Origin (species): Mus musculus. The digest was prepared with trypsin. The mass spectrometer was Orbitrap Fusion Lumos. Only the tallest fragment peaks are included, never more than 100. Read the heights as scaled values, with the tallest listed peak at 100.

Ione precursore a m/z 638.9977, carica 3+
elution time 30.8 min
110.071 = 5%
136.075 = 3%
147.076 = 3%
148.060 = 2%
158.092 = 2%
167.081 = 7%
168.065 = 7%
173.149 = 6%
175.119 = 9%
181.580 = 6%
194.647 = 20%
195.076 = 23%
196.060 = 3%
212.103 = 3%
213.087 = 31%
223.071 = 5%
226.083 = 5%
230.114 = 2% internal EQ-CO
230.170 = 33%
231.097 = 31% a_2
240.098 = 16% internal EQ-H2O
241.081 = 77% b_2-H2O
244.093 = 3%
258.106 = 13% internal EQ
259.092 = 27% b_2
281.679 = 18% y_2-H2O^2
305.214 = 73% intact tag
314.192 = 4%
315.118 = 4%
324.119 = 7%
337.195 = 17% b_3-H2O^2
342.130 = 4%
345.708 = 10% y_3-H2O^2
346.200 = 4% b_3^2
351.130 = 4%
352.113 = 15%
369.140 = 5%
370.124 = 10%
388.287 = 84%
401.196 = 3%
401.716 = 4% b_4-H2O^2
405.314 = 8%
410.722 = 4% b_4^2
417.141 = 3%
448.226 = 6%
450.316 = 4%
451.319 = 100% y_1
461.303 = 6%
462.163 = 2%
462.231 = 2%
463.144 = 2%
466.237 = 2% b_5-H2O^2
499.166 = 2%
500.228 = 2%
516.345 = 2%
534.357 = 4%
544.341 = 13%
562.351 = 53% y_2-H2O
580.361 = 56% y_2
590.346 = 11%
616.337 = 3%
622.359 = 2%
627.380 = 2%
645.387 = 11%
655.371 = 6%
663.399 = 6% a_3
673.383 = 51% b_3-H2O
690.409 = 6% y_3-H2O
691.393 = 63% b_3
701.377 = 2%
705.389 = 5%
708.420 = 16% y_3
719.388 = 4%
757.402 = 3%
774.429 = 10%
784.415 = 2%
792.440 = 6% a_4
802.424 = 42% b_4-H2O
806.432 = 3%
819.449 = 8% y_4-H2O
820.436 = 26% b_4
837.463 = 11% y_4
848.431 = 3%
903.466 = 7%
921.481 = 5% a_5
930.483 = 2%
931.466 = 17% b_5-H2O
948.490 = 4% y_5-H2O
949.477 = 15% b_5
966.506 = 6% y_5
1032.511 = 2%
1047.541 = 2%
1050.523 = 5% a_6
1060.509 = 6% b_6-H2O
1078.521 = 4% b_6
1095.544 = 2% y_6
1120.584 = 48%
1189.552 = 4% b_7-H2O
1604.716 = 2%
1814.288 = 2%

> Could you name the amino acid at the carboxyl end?
K, that is, lysine.

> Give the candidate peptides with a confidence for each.
EEK[TMTpro]EEEEQEK[TMTpro], 0.99

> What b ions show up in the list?
b2, b3, b4, b5 and b6.